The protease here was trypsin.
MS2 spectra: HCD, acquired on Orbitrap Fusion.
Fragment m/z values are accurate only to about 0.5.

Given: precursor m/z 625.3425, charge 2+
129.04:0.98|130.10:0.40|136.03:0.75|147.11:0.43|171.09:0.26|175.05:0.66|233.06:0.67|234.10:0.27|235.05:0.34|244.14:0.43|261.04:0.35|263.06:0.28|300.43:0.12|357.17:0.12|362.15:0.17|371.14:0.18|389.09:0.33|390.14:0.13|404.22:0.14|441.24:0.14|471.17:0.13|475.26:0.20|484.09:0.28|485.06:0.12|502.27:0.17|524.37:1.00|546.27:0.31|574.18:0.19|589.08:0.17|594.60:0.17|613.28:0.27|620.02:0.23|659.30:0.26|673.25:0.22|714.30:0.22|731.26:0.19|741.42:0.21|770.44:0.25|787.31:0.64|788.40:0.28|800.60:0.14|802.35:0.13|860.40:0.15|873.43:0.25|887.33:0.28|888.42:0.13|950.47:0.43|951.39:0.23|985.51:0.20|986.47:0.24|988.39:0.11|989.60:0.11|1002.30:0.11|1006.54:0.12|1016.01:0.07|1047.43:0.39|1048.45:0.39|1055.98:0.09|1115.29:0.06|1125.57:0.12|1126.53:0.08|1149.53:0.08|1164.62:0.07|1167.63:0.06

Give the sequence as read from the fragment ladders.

In neutral form, the 2+ precursor at m/z 625.3425 has a mass of 1248.670 Da.

y series | from C-terminus | start H2O + H+ (19.018):
y1 147.11: +128.09 = K/Q
y ion 404.22: +257.11 = a gap, perhaps A + W, or E + K/Q, or R + T
y ion 475.26: +71.04 = A
y ion 546.27: +71.01 = A
y ion 659.30: +113.03 = L/I
y ion 787.31: +128.01 = K/Q
y ion 950.47: +163.16 = Y
y ion 1047.43: +96.96 = P
Remaining mass between the last y ion and MH+: 202.25 = a gap, perhaps A + M, or C + V, or D + S, or T + T

These steps get as far as [202.25 Da]PY(K/Q)LAA[257.11 Da](K/Q), leaving the gaps open. Mass does not tell L from I, so L stands for either.

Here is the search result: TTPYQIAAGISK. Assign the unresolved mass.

TT weighs 202.095, for the gap of 202.25.
GIS weighs 257.138, for the gap of 257.11.
The whole peptide comes to 1248.671 Da, against 1248.670 measured.

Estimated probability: 0.99
Peak annotations:
129.04	y1-H2O
136.03	imm Y
147.11	y1
175.05	a2
404.22	y4
475.26	y5
524.37	y10^2
546.27	y6
574.18	b5-NH3
659.30	y7
770.44	y8-NH3
787.31	y8
788.40	y8+i
950.47	y9
951.39	y9+i
1047.43	y10